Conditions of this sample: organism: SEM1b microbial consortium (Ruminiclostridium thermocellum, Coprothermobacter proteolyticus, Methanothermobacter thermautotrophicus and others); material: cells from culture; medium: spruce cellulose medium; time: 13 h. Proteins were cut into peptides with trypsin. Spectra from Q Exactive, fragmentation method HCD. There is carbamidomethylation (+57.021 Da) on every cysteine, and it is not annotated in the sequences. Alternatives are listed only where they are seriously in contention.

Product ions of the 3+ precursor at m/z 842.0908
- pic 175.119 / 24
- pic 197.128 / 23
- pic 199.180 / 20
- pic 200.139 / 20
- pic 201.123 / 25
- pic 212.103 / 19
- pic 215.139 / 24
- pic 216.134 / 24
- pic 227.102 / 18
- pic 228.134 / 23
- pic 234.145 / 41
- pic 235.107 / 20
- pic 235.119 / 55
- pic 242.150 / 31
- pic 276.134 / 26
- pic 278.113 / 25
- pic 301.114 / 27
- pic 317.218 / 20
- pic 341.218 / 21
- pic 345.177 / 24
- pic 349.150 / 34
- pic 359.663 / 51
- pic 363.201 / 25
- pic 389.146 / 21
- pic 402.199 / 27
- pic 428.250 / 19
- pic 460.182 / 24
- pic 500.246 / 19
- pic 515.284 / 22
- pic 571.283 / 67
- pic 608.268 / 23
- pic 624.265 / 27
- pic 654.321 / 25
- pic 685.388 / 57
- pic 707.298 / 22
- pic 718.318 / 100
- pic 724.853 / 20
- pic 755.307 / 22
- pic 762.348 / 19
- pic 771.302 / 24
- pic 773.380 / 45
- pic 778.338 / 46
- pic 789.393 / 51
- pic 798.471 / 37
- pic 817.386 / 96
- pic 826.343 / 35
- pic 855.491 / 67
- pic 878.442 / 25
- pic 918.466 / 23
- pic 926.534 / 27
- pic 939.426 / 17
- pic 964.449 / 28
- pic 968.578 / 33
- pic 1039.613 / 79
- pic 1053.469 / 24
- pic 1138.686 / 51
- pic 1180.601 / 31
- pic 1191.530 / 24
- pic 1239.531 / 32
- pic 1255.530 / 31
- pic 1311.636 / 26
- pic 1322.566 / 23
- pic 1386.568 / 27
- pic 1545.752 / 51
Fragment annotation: [(234.15, "y(2)"), (608.27, "y(5)"), (755.31, "y(6)"), (826.34, "y(7)"), (939.43, "y(8)"), (1053.47, "y(9)"), (1239.53, "y(11)"), (1386.57, "y(12)"), (216.13, "b(2)"), (402.20, "b(4)"), (515.28, "b(5)"), (685.39, "b(7)"), (798.47, "b(8)"), (855.49, "b(9)"), (428.25, "b(9)^2+"), (968.58, "b(10)"), (1039.61, "b(11)"), (1138.69, "b(12)"), (345.18, "y(3)-H2O"), (762.35, "y(7)-CH4SO"), (1322.57, "y(12)-CH4SO"), (242.15, "int. GLA"), (301.11, "int. GEN"), (341.22, "int. GLIG")]
Best match: SKADIGLIGLAVM[Oxidation]GENLAM[Oxidation]NMESK
Probability: 0.50
Also possible: SKADIGLIGLAVM[Oxidation]GENLAMNM[Oxidation]ESK (0.50)
The doubt is over which residue is modified.
Taxon: Thermoclostridium stercorarium